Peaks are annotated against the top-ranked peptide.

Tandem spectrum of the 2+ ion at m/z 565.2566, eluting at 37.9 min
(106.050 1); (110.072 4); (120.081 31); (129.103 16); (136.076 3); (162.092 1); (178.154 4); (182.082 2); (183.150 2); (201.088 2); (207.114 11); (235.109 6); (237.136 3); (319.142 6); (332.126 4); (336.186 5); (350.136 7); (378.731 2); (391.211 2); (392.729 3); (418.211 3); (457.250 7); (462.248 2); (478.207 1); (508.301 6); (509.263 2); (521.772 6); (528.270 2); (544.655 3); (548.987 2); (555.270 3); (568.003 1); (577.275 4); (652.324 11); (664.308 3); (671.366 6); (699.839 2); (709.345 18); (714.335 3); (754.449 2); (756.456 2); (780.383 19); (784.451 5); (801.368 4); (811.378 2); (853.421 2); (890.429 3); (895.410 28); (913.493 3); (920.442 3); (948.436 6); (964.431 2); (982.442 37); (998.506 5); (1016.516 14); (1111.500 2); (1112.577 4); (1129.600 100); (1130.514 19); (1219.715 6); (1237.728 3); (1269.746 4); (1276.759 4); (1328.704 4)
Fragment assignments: Imm-H at 110.072, Imm-F at 120.081, Imm-Y at 136.076, y1 at 182.082, a2 at 207.114, b2 at 235.109, internal-HV at 237.136, y2 at 319.142, b3-H2O at 332.126, b3 at 350.136, internal-GPHV at 391.211, y3 at 418.211, y4 at 555.270, y5 at 652.324, y6 at 709.345, y7 at 780.383, b8 at 811.378, y8 at 895.410, a9 at 920.442, b9 at 948.436, y9-H2O at 964.431, y9 at 982.442
Call: FSDAGPHVHY
Match confidence: 99%
Competing matches: nothing close
Calculated monoisotopic mass: 1128.4989 Da | Precursor error: -0.2 ppm | Matched intensity: 43% | Bond coverage: 9 of 9 | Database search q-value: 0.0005 | Protein: Fibroblast growth factor 19 (FGF19, O95750)

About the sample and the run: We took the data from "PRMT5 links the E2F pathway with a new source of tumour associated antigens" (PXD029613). The sample derives from Homo sapiens. Sample details: strain: HCT116; material: colon cancer cells. Protease: none. For these measurements the instrument was Orbitrap Fusion Lumos.